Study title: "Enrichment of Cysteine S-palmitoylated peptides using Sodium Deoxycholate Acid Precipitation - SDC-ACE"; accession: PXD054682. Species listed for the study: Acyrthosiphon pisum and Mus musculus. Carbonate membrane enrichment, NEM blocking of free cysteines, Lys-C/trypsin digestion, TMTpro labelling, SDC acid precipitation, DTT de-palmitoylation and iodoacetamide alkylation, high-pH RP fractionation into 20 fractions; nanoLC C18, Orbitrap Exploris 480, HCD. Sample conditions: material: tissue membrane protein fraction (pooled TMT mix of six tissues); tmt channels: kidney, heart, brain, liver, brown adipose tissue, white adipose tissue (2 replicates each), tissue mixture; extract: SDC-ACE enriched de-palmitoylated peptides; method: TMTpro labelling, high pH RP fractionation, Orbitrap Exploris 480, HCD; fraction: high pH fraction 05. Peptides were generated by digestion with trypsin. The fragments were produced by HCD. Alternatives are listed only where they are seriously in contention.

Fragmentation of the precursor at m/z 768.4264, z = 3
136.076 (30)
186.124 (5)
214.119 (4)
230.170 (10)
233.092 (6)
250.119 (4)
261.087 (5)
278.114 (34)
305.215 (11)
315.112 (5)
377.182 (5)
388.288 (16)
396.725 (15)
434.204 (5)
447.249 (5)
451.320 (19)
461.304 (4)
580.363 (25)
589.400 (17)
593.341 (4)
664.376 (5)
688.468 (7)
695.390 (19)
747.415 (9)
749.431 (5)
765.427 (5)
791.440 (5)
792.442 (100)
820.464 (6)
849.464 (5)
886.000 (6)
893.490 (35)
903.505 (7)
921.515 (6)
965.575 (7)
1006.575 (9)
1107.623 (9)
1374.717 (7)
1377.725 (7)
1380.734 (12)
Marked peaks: 792.442: y4 | 893.490: y5 | 278.114: b2 | 136.076: immonium Y | 580.363: y2 | 695.390: y3 | 451.320: y1 | 589.400: internal-GVK(tmtpro) | 396.725: y4²⁺ | 305.215: intact tag | 1006.575: y6 | 1107.623: y7 | 747.415: b11-H2O²⁺ | 688.468: internal-VGVK(tmtpro) | 965.575: b6 | 886.000: y10²⁺ | 749.431: internal-GVK(tmtpro)C(cam) | 434.204: b4 | 664.376: internal-K(tmtpro)C(cam)A | 186.124: internal-NV-CO | 765.427: internal-K(tmtpro)C(cam)AT | 447.249: y5²⁺ | 377.182: b3 | 261.087: b2-NH3 | 593.341: internal-K(tmtpro)C(cam) | 214.119: internal-NV | 250.119: a2
Call: YNVGVK(tmtpro)C(cam)ATITPDEK(tmtpro)
Confidence: 0.99
Molecular formula: C89[13C]14H169N21[15N]4O31S | Explained intensity: 81% | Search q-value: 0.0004 | From protein: Isocitrate dehydrogenase [NADP] cytoplasmic (Idh1, O88844) | Position in protein: 67-81 | Precursor neutral mass: 2302.257 Da